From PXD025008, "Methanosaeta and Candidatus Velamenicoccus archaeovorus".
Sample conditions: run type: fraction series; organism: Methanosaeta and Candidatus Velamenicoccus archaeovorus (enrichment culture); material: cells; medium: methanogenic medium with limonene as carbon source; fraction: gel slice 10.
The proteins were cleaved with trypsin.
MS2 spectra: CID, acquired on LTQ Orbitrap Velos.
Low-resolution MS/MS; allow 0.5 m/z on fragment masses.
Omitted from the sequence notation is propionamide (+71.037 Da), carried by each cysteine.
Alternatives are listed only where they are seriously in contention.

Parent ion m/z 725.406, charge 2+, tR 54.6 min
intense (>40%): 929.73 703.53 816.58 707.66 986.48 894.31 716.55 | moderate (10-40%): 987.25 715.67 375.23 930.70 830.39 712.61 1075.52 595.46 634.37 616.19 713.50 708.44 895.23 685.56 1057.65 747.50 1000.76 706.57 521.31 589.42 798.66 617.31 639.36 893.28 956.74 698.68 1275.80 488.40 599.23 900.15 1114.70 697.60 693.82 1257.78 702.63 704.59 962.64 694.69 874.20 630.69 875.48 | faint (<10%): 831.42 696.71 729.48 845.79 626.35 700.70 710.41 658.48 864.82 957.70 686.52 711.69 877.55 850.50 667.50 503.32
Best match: ATYNALINTITVR
How sure: 0.75
Close rivals: ATYNALLNTITVR, probability 0.25
Mass alone cannot separate the I and L versions.
Measured neutral mass: 1448.797 Da
Fragment assignments, taking the likeliest candidate:
ion	m/z
y3 +TVR	375.23
y4 +I	488.40
y5 +T	589.42
y6 +N	703.53
y7 +I	816.58
y8 +L	929.73
y9 +A	1000.76
y10 +N	1114.70
b5	521.31
b6 +L	634.37
b7 +I	747.50
b9 +NT	962.64
b12 +ITV	1275.80
b5-H2O	503.32
b7-H2O	729.48
b10-H2O	1057.65
b12-H2O	1257.78
precursor-H2O²⁺	716.55
y6 iso1	704.59
y8 iso1	930.70